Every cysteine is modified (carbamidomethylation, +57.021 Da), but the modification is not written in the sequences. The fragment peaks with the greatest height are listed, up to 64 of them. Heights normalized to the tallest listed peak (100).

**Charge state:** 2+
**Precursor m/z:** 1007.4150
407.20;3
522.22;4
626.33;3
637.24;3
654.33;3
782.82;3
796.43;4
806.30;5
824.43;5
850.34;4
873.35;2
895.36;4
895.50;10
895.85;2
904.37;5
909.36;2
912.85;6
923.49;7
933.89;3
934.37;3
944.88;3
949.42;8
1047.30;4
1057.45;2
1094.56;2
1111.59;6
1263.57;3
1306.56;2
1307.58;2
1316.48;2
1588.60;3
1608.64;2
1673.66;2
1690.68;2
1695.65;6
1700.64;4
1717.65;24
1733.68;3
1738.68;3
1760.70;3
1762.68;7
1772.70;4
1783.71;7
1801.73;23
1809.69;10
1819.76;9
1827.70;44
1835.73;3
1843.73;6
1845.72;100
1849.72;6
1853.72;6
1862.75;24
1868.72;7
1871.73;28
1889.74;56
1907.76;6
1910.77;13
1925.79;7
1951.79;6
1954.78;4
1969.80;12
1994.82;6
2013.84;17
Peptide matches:
- YPIEHGIITNWDDMEK plus an iron(III) ion in place of three protons (+52.911 Da), site not determined (40%)
Observed mass: 2012.815 Da
Marked peaks: 407.20 [y3] | 522.22 [y4] | 654.33 [b11-NH3++] | 895.50 [a8] | 923.49 [b8] | 934.37 [b15++] | 1738.68 [b14] | 1849.72 [b15-H2O]

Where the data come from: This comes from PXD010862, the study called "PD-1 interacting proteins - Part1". Taxonomy: Mus musculus. Short-term expanded CD4+ T cells were lysed in n-dodecyl-β-maltoside buffer. Affinity purification was on Strep-Tactin beads with D-biotin elution, then tryptic digestion. Analysis was on an Orbitrap Fusion Lumos using DDA HCD for the spectral library and SWATH-MS for quantification. Recorded for this sample: material: CD4+ effector T cells; extract: Strep-Tactin affinity purification of PD-1 complexes. Protein cleavage by trypsin. These spectra were measured on Orbitrap Fusion Lumos. Fragments with a clear isotope pattern were recalculated as singly charged ions.